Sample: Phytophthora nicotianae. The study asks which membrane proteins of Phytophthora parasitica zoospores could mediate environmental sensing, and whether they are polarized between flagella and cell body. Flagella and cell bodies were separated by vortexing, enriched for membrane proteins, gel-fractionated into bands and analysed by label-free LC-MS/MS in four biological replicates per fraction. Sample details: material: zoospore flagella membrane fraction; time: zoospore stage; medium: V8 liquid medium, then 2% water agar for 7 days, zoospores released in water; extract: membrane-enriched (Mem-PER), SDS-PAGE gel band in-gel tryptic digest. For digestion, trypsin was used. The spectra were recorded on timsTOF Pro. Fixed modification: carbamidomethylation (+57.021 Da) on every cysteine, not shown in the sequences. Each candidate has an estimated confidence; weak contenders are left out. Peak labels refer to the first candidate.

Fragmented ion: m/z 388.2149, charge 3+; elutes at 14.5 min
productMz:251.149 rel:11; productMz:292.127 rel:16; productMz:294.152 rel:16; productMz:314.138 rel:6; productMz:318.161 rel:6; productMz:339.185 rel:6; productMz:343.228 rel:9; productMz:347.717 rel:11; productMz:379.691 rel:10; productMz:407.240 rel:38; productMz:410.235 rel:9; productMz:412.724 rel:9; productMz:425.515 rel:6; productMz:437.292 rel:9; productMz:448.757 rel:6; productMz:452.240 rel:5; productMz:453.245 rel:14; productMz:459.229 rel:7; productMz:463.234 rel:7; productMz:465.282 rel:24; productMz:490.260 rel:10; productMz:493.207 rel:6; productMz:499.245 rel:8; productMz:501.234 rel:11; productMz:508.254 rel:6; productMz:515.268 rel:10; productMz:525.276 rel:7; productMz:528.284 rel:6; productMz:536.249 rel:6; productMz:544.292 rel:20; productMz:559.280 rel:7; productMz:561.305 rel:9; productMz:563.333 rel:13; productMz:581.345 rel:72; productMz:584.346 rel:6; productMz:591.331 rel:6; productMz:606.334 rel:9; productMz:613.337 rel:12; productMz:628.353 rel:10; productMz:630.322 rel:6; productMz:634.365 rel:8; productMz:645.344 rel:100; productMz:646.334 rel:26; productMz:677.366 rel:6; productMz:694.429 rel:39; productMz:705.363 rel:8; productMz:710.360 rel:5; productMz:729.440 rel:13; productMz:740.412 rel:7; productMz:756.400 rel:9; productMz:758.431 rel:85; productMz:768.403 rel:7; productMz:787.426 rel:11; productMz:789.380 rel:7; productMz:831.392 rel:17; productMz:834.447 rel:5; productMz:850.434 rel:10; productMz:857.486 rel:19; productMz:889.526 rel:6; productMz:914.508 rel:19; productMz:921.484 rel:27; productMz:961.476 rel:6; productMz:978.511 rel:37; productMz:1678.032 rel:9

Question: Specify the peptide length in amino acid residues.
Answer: 10 amino acid residues.

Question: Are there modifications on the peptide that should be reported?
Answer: Yes, the peptide carries oxidation on M9.

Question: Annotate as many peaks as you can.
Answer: y2 +M(ox)K = 294.152, y3 +L = 407.240, y4 +H = 544.292, y5 +T = 645.344, y6 +I = 758.431, y7 +Y = 921.484, y8 +G = 978.511, y9^2 +A = 525.276, b7 = 756.400, y5-CH4SO = 581.345, y6-CH4SO = 694.429, y6-H2O = 740.412, y7-CH4SO = 857.486, y7-H2O^2 = 452.240, y8-CH4SO = 914.508, y8-NH3 = 961.476, internal-ITHL = 465.282

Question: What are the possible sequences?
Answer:
#1 IAGYITHLM(ox)K, probability 99%

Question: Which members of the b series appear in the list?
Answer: b7.

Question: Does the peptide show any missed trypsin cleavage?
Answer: Missed sites: 0.

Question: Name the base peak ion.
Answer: m/z 645.344 represents y5, namely the last 5 residues (THLMK), charge 1+.